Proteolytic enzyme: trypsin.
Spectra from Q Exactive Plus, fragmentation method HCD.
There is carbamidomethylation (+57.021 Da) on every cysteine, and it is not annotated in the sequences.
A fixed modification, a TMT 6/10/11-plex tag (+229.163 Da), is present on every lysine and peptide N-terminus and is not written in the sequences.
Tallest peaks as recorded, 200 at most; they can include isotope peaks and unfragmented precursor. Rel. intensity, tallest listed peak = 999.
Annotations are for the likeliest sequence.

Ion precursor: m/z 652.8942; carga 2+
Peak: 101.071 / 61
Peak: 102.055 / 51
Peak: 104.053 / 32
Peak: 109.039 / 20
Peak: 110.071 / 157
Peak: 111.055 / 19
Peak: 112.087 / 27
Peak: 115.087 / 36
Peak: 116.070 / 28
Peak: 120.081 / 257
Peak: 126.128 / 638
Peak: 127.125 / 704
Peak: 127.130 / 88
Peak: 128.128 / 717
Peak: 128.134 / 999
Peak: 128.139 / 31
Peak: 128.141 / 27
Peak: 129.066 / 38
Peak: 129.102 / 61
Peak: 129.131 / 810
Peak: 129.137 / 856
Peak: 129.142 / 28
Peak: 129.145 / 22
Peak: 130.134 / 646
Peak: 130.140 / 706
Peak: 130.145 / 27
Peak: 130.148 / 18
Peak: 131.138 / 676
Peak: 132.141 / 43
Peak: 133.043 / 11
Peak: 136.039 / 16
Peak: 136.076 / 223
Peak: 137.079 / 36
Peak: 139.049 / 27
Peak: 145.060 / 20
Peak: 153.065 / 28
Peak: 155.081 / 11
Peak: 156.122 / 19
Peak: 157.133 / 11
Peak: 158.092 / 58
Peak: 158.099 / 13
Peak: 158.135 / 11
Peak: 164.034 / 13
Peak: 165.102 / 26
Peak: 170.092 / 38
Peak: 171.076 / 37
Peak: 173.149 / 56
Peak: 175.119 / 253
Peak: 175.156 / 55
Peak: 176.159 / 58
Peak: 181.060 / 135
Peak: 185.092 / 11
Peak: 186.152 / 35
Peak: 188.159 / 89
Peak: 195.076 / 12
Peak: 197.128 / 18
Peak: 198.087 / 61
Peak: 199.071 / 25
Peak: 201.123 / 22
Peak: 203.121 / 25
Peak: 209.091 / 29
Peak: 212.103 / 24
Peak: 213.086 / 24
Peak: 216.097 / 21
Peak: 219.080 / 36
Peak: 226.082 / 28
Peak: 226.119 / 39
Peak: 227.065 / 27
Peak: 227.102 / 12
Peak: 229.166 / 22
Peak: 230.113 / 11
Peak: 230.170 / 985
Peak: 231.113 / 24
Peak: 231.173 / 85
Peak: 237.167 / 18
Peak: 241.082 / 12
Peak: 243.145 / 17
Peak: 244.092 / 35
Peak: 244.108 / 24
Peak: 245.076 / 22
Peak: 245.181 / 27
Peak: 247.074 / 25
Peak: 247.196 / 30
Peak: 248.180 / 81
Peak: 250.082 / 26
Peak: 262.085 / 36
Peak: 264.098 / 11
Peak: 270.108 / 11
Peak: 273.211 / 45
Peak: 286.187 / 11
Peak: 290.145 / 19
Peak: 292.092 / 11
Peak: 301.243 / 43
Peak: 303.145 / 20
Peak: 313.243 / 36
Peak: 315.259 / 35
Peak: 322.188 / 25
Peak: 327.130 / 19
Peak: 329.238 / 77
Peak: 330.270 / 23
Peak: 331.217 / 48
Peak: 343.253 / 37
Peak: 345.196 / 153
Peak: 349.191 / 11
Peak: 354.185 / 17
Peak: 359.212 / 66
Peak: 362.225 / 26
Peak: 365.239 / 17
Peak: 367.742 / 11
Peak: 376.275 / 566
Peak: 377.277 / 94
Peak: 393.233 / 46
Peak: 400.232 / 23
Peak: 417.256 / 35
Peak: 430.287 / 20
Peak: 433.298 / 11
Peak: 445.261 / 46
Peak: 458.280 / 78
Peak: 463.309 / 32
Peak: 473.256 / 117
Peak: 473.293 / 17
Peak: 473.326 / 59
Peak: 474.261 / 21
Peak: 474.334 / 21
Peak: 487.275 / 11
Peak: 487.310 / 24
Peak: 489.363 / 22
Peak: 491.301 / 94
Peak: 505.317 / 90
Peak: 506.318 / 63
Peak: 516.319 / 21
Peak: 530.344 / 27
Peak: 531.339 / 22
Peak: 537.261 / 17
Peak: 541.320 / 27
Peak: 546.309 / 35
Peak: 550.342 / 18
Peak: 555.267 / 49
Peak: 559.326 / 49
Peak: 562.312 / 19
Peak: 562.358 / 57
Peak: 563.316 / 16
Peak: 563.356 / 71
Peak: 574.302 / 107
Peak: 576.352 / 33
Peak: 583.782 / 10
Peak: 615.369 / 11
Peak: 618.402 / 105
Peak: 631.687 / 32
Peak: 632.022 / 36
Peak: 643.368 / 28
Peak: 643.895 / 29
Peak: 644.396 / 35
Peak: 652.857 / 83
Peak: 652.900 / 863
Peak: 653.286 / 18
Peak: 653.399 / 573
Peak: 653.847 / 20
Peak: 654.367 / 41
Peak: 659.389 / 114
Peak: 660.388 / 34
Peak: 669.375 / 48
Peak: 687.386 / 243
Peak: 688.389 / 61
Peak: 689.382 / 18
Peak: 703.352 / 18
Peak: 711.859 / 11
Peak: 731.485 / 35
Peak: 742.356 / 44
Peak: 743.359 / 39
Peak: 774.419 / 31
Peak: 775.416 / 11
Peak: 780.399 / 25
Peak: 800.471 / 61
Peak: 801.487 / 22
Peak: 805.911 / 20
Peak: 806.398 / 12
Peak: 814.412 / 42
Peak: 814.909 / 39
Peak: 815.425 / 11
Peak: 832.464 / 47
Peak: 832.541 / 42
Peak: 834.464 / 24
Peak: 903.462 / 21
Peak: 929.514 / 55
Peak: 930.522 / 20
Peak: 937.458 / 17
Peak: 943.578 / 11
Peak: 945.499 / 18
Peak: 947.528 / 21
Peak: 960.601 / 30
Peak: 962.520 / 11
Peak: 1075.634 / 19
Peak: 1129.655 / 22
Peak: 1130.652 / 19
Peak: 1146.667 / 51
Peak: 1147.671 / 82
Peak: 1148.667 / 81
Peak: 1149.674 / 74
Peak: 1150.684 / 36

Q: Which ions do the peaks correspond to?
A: 376.275 -> y1, 505.317 -> y2, 618.402 -> y3, 731.485 -> y4, 832.541 -> y5, 345.196 -> b1, 473.256 -> b2, 574.302 -> b3, 687.386 -> b4, 800.471 -> b5, 929.514 -> b6, 487.310 -> y2-H2O, 669.375 -> b4-H2O, 445.261 -> a2, 546.309 -> a3, 659.389 -> a4, 643.895 -> precursor-H2O(2+), 101.071 -> imm. Q, 102.055 -> imm. E, 230.170 -> tag ion, 126.128 -> reporter, 127.125 -> reporter, 127.130 -> reporter, 128.128 -> reporter, 128.134 -> reporter, 128.139 -> reporter, 128.141 -> reporter, 129.131 -> reporter, 129.137 -> reporter, 129.142 -> reporter, 129.145 -> reporter, 130.134 -> reporter, 130.140 -> reporter, 130.145 -> reporter, 130.148 -> reporter, 131.138 -> reporter, 132.141 -> reporter iso1, 231.173 -> tag ion iso1, 377.277 -> y1 iso1, 474.261 -> b2 iso1, 506.318 -> y2 iso1, 644.396 -> precursor-H2O(2+) iso1, 660.388 -> a4 iso1, 688.389 -> b4 iso1, 930.522 -> b6 iso1

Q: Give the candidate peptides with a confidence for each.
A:
1. DQTILEK [98%]

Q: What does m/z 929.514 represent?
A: The ion at m/z 929.514 is b6, corresponding to the first 6 residues (DQTILE), charge 1+.

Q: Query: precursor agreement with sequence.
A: Theory gives m/z 652.8949; the error is then -1.1 ppm.

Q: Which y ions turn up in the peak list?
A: y1, y2, y3, y4 and y5.